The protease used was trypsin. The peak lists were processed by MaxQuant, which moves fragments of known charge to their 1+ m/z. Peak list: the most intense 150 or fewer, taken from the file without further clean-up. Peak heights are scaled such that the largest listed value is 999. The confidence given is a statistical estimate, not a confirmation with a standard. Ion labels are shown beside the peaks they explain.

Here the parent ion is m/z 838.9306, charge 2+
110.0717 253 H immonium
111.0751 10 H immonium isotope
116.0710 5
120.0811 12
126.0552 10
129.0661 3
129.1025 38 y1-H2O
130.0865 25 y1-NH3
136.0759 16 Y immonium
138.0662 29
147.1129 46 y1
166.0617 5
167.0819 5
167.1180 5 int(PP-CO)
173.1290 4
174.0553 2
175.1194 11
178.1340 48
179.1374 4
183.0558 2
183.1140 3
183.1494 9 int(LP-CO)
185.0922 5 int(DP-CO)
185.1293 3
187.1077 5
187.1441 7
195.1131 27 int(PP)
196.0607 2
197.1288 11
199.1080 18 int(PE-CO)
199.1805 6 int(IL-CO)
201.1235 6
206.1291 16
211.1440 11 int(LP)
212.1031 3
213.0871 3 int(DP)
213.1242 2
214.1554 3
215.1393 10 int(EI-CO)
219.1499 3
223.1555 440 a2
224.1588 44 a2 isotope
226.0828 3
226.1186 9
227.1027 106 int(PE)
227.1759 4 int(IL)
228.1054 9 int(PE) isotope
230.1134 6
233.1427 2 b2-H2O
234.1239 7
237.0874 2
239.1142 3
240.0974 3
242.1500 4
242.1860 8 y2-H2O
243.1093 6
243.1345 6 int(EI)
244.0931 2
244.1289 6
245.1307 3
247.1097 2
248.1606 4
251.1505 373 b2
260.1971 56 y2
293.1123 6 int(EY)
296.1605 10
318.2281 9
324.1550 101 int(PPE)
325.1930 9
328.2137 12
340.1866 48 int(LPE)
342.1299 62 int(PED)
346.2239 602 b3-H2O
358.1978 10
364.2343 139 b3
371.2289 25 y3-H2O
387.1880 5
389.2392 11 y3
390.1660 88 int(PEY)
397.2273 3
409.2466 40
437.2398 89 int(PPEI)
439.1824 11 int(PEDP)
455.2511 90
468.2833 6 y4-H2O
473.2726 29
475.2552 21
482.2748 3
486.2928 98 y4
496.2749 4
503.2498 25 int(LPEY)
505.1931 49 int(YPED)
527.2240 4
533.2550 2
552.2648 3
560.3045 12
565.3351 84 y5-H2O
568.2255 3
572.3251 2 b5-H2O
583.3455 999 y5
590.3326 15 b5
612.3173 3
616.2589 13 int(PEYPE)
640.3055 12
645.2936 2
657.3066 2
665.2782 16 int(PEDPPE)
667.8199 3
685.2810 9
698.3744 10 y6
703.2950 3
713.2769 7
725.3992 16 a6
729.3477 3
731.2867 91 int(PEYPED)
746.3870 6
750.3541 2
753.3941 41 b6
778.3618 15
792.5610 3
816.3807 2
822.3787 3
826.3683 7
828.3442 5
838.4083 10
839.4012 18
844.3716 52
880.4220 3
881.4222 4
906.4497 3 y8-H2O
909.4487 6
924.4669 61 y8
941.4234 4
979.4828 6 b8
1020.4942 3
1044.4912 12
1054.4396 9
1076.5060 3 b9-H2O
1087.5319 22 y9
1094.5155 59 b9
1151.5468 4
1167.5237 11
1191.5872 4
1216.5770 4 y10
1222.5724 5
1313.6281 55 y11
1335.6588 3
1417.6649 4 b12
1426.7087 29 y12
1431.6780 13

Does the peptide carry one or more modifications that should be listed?
The answer is no.

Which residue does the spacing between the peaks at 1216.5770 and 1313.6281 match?
Gap: 97.0511 | Match: proline (P) | Residue mass: 97.0528

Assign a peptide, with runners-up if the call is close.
{"HILPEYPEDPPEIK": "near certain, 99%"}

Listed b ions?
b2, b3, b5, b6, b8, b9 and b12.

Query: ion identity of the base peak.
m/z: 583.3455 | Ion: y5 | Description: the last 5 residues (PPEIK), charge 1+

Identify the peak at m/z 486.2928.
Ion: y4. m/z: 486.2928. Corresponds to the last 4 residues (PEIK), charge 1+.